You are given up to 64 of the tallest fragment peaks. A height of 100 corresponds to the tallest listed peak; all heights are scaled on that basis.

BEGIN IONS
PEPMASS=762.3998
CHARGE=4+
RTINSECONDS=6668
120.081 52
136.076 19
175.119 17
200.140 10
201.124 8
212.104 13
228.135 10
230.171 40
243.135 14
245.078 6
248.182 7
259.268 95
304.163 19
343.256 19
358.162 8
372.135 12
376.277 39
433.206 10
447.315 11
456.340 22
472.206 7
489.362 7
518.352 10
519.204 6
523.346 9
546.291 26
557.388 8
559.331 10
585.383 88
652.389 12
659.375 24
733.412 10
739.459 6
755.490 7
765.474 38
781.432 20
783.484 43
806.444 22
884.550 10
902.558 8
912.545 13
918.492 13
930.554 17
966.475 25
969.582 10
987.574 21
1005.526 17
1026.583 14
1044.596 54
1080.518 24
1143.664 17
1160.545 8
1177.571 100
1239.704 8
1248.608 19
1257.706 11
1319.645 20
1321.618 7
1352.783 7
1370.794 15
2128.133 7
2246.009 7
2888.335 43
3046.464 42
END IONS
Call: [TMT6plex]-LLEPTFGGVNLEDIAAPNC[Carbamidomethyl]FIIEER (very high, 99%)
Chemical formula: C134[13C]4H217N32[15N]O42S
Calculated monoisotopic mass: 3045.5684 Da
Share of listed intensity explained: 68%
Bonds covered: 21 of 24
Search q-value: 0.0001
Measured neutral mass: 3045.570 Da
Fragment ions: 120.081: F immonium, 175.119: y1, 200.140: internal-NL-CO, 212.104: internal-PN, 228.135: internal-NL, 230.171: tag ion, 243.135: internal-LE, 245.078: internal-ED, 304.163: y2, 343.256: b1, 358.162: internal-LED, 372.135: internal-PNC[Carbamidomethyl], 433.206: y3, 456.340: b2, 472.206: internal-NLED, 519.204: internal-PNC[Carbamidomethyl]F, 546.291: y4, 557.388: a3, 585.383: b3, 659.375: y5, 755.490: a5, 765.474: b5-H2O, 783.484: b5, 806.444: y6, 902.558: a6, 912.545: b6-H2O, 930.554: b6, 966.475: y7, 987.574: b7, 1026.583: b8-H2O, 1044.596: b8, 1080.518: y8, 1143.664: b9, 1160.545: y9-NH3, 1177.571: y9, 1239.704: b10-H2O, 1248.608: y10, 1257.706: b10, 1319.645: y11, 1352.783: b11-H2O, 1370.794: b11

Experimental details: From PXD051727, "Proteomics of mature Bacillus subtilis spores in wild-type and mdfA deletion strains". The sample derives from Bacillus subtilis PY79. Sample conditions: strain: PY79; material: mature spores; extract: high pH reversed-phase peptide fraction; fraction: 4. The peptides come from proteins digested with trypsin. The instrument used was Orbitrap Fusion.